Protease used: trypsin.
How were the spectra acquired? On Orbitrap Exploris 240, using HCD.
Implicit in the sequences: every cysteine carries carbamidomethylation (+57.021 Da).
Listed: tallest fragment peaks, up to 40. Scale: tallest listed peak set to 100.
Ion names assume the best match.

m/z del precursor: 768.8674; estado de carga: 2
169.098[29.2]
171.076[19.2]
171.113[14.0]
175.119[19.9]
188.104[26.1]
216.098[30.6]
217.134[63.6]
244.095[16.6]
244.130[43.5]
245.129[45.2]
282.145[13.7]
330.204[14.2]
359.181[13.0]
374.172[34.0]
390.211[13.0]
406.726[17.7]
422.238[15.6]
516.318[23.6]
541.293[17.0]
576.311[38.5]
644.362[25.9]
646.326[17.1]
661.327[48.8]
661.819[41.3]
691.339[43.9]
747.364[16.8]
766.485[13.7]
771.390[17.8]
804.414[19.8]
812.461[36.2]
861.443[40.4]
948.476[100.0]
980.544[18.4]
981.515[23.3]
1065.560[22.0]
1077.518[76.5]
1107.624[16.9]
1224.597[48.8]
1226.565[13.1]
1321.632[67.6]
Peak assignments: 175.119 [y1], 390.211 [y4], 576.311 [y6], 691.339 [y7], 861.443 [y9], 948.476 [y10], 1077.518 [y11], 1224.597 [y12], 1321.632 [y13], 661.327 [y13 2+], 216.098 [b2], 188.104 [a2], 171.113 [internal-GI], 217.134 [internal-PF-CO], 244.130 [internal-SVG], 245.129 [internal-PF], 374.172 [internal-PFE]
Leading candidate: NTPFESGIDSVGSAR [0.99]
PTMs: none | Calculated monoisotopic mass: 1535.7216 Da | Precursor error: -0.9 ppm | Backbone bonds with an ion: 9 of 14 | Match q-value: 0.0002 | Measured neutral mass: 1535.720 Da | Stretches of unproven order: N1-T2, G7-I8, S10-V11, G12-A14